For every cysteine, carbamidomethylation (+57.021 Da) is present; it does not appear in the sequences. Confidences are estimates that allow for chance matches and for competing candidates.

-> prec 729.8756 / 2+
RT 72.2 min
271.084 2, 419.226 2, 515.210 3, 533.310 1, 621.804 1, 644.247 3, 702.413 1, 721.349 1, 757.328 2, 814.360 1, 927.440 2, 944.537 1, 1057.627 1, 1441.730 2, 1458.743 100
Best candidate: no reliable match
Neutral mass: 1457.737 Da

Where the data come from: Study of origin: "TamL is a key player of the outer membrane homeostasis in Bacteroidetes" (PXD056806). The sample was sourced from Flavobacterium johnsoniae. Digested with trypsin. The instrument used was timsTOF Pro.